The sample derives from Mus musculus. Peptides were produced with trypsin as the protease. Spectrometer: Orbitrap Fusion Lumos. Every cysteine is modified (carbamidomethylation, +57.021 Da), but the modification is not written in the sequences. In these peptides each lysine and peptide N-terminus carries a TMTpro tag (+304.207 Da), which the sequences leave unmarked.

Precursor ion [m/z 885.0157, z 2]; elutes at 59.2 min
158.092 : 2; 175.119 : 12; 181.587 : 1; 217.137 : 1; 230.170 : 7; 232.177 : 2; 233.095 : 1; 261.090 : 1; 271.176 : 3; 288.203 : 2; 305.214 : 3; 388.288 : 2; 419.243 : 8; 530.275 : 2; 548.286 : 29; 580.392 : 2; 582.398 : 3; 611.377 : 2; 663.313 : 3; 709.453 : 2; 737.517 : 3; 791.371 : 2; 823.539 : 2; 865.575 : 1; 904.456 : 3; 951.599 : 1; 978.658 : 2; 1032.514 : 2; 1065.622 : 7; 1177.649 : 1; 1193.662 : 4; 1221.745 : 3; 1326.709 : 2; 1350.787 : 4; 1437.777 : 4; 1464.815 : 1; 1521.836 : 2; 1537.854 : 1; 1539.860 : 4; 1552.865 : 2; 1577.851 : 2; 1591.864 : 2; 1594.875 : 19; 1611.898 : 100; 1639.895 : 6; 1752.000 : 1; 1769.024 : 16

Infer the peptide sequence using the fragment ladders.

With a charge of 2+, the precursor at m/z 885.0157 amounts to 1768.017 Da as a neutral molecule.

y series, read from the C-terminus, starting from water plus a proton (19.018):
y1 175.119: +156.101 = R
y2 288.203: +113.084 = L/I
y3 419.243: +131.040 = M
y4 548.286: +129.043 = E
y5 663.313: +115.027 = D
y6 791.371: +128.058 = Q
y7 904.456: +113.085 = L/I
y8 1032.514: +128.058 = Q
From the final y ion to the whole peptide (MH+): 736.51 = K(+304.21) with the terminal +304.21

b ladder (N-terminus first), start = proton (1.007):
b1 737.517: +736.510 = K(+304.21) with the terminal +304.21
b2 865.575: +128.058 = Q
b3 978.658: +113.083 = L/I
b5 1221.745: +243.087 = a gap that fits D + Q, or E + N, or G + W (order open)
b6 1350.787: +129.042 = E
Between the last b ion and the whole peptide (MH+ - H2O): 400.23 = a gap, not read here

With a calculated mass of 1768.016 Da, KQLQDEMLR is the matched peptide. Telling L from I takes more than these masses.

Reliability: near certain, 99%
Ions assigned:
y1-NH3: 158.092
y1: 175.119
y2-NH3: 271.176
y2: 288.203
intact tag: 305.214
y3: 419.243
y4-H2O: 530.275
y4: 548.286
b5++: 611.377
y5: 663.313
b1: 737.517
y6: 791.371
b2: 865.575
y7: 904.456
b3: 978.658
y8: 1032.514
b5: 1221.745
b6: 1350.787
precursor: 1769.024